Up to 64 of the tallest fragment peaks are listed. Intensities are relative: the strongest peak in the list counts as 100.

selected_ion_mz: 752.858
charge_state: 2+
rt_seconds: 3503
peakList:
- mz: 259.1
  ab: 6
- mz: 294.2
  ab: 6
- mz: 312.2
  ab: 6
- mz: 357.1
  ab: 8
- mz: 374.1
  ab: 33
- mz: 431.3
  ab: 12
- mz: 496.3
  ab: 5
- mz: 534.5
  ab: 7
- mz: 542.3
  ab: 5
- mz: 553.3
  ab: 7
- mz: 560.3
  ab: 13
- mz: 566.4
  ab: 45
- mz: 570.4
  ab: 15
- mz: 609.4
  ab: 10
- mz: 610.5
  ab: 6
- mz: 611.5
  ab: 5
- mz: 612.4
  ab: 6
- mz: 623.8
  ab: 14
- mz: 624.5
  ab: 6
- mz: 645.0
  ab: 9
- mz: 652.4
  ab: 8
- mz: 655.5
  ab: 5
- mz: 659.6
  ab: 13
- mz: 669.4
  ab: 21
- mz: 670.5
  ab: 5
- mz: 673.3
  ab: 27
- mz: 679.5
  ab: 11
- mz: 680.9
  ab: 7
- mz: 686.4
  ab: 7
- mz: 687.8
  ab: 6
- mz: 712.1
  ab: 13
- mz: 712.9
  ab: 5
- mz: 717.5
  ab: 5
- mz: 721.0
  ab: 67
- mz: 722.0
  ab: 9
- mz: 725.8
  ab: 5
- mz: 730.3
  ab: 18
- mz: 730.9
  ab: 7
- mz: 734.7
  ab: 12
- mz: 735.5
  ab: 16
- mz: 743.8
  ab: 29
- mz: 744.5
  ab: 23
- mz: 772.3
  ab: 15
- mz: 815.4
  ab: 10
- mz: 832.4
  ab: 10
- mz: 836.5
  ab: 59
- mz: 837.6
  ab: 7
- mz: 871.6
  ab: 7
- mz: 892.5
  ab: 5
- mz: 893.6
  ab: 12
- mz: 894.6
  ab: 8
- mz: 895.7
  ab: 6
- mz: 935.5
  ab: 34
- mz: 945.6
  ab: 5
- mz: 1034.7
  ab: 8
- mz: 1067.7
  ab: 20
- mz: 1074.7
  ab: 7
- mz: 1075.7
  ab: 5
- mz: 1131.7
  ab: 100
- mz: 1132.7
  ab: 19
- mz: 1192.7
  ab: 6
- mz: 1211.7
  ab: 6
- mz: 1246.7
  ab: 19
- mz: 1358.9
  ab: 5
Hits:
1. (cam)-SNDPVVYLEHM(ox)K - leaning, 80%
2. something unlisted - doubtful, 20%
Precursor neutral mass: 1503.701 Da
Ions assigned: 259.1 (b2); 294.2 (y2); 357.1 (b3-NH3); 374.1 (b3); 431.3 (y3); 553.3 (b5-NH3); 560.3 (y4); 566.4 (y9++); 570.4 (b5); 623.8 (y10++); 652.4 (b6-NH3); 655.5 (y5-H2O); 669.4 (b6); 670.5 (b6 M+1); 673.3 (y5); 680.9 (y11++); 743.8 (p-H2O++); 815.4 (b7-NH3); 832.4 (b7); 836.5 (y6); 837.6 (y6 M+1); 935.5 (y7); 945.6 (b8); 1034.7 (y8); 1074.7 (b9); 1075.7 (b9 M+1); 1131.7 (y9); 1132.7 (y9 M+1); 1211.7 (b10); 1246.7 (y10)

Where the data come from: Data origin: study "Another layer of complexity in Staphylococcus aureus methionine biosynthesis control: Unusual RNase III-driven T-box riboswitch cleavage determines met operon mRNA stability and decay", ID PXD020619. The sample originates from Staphylococcus aureus subsp. aureus str. Newman. Experimental condition: strain: Newman; material: cells; medium: chemically defined medium without methionine; treatment: methionine addition after methionine deprivation; dose: 10 mM methionine; time: 60 min after methionine addition; method: Orbitrap Elite, label-free. Protein digestion was performed with trypsin. The fragments were produced by CID. MS2 resolution: low (0.5 m/z tolerance).